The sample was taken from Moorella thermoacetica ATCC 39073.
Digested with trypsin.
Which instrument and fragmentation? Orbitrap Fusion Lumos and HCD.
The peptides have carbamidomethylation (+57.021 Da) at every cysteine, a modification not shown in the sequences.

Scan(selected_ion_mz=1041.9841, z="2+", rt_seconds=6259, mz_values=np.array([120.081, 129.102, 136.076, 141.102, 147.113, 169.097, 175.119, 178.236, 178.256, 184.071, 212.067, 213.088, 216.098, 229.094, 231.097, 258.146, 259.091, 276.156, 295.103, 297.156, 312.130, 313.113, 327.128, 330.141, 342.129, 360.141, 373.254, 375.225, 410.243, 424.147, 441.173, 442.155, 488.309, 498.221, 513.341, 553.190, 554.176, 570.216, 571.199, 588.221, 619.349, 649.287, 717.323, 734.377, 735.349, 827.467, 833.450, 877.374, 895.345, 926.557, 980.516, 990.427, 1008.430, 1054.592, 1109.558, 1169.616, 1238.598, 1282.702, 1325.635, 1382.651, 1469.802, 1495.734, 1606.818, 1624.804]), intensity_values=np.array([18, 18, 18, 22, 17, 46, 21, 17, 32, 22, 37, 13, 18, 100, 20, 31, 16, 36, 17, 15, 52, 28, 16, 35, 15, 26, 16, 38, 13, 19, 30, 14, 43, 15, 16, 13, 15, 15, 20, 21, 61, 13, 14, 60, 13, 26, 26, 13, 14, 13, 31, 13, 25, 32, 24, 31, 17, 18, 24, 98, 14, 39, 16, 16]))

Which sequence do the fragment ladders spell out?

The neutral mass calculated from the precursor m/z 1041.9841 and charge 2+ is 2081.954 Da.

y ladder from the C-terminus, baseline water + proton = 19.018:
y1 147.113: +128.095 = K
y2 276.156: +129.043 = E
y3 375.225: +99.069 = V
y4 488.309: +113.084 = L/I
y5 619.349: +131.040 = M
y6 734.377: +115.028 = D
y7 833.450: +99.073 = V
y8 980.516: +147.066 = F
y9 1109.558: +129.042 = E
y10 1238.598: +129.040 = E
y11 1325.635: +87.037 = S
y12 1382.651: +57.016 = G
y13 1495.734: +113.083 = L/I
What remains between the final y ion and the whole peptide (MH+)? 587.23 = residues not identified by this step

The b series goes from the N-terminus, and its starting value is a proton (1.007):
b2 229.094: +228.087 = tentatively M + P, or N + N, order unknown
b3 330.141: +101.047 = T
b5 588.221: +258.080 = a gap consistent with E + E

Sequence with mass gaps: [gap 228.087]T[gap 258.080]LGSEEFVDMLVEK. L = Leu or Ile.

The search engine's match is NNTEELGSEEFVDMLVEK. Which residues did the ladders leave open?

Gap 228.087 -> NN (228.086)
Gap 258.080 -> EE (258.085)
The peptide's calculated mass is 2081.946 Da.

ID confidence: 99%
Annotated peaks: {"immonium F": 120.081, "y1-H2O": 129.102, "y1": 147.113, "b2-NH3": 212.067, "internal-TE-H2O": 213.088, "internal-NT": 216.098, "b2": 229.094, "internal-TE": 231.097, "y2-H2O": 258.146, "internal-EE": 259.091, "y2": 276.156, "b3-H2O": 312.130, "b3-NH3": 313.113, "b3": 330.141, "internal-TEE-H2O": 342.129, "internal-TEE": 360.141, "y3": 375.225, "b4-H2O": 441.173, "b4-NH3": 442.155, "y4": 488.309, "b5-H2O": 570.216, "b5-NH3": 571.199, "b5": 588.221, "y5": 619.349, "y6": 734.377, "y7": 833.450, "y8": 980.516, "y9": 1109.558, "y10": 1238.598, "y11": 1325.635, "y12": 1382.651, "y13": 1495.734}
Likely also present: AGIPAIGFGPGDEVYAHSVLDQVPIEDVVR [z=3] - y1 175.119, y3 373.254, b5 410.243, y7 827.467, y9 1054.592, y10 1169.616, y11 1282.702